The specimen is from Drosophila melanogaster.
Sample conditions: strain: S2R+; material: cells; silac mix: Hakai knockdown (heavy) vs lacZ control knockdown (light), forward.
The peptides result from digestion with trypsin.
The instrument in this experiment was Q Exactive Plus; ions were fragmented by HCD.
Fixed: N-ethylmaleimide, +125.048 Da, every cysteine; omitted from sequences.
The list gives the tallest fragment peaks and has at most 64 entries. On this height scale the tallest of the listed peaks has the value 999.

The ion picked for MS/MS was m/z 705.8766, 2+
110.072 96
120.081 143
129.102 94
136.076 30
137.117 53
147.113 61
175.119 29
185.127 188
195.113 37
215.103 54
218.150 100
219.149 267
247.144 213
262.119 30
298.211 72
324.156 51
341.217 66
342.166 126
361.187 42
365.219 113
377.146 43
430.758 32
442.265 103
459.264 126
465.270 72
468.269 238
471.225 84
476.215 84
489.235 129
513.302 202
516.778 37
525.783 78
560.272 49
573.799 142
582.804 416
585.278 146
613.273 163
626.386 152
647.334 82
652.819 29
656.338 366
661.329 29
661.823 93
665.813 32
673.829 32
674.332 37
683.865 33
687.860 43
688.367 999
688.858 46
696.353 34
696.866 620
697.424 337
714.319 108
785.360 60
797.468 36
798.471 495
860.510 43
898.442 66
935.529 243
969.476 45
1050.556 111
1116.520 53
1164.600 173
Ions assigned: 185.13: y1; 341.22: y3; 442.27: y4; 513.30: y5; 626.39: y6; 697.42: y7; 798.47: y8; 935.53: y9; 468.27: y9 2+; 1050.56: y10; 525.78: y10 2+; 1164.60: y11; 582.80: y11 2+; 656.34: y12 2+; 247.14: b2; 361.19: b3; 476.22: b4; 613.27: b5; 714.32: b6; 785.36: b7; 898.44: b8; 969.48: b9; 459.26: y9-H2O 2+; 516.78: y10-H2O 2+; 573.80: y11-H2O 2+; 647.33: y12-H2O 2+; 219.15: a2; 585.28: a5; 696.87: parent-H2O 2+; 262.12: internal FN; 377.15: internal FND; 110.07: imm. H; 120.08: imm. F
Best hit: VFNDHTALATGVR[+10.0083]
Reliability: 99%
Mods: a heavy SILAC label on R13; Mass error: +6.8 ppm; Intensity explained: 68%; Backbone bonds with an ion: 11 of 12; Protein: Pre-mRNA-processing factor 19 (Prp19, Q7KLW9); Position in protein: 470-482; Order not shown by the fragments: G11-V12